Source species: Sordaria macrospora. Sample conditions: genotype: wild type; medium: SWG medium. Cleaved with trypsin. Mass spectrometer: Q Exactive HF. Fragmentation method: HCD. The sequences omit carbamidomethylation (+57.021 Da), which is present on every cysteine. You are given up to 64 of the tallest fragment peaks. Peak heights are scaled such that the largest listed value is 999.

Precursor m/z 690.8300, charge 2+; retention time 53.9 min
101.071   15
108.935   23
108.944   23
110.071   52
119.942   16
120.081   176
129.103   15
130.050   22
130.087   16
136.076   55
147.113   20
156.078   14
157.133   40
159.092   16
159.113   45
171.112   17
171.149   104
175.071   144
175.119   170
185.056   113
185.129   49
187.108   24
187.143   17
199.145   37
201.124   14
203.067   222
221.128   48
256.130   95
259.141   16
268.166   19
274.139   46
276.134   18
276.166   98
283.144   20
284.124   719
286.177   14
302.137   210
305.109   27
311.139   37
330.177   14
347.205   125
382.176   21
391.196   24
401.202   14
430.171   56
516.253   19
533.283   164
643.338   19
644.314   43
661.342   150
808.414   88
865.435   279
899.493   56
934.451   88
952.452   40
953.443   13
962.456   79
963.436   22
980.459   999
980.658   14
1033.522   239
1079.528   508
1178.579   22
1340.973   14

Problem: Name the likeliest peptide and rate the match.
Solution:
1. DSVVS[+27.9949]GFQWATR, strong

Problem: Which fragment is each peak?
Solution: Imm-Q (101.071), Imm-F (120.081), Imm-W (159.092), int. SV-CO (159.113), int. VV-CO (171.149), a2 (175.071), y1 (175.119), b2-H2O (185.056), int. SV (187.108), int. VV (199.145), b2 (203.067), y2-NH3 (259.141), int. SVV-H2O (268.166), a3 (274.139), int. FQ (276.134), y2 (276.166), b3-H2O (284.124), int. SVV (286.177), b3 (302.137), y3-NH3 (330.177), y3 (347.205), b4 (401.202), y4-NH3 (516.253), y4 (533.283), y5-H2O (643.338), y5-NH3 (644.314), y5 (661.342), y6 (808.414), y7 (865.435), y8-H2O (962.456), y8-NH3 (963.436), y8 (980.459), y9 (1079.528), y10 (1178.579)

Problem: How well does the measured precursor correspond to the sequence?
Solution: Calculation gives m/z 690.8308, hence an error of -1.1 ppm.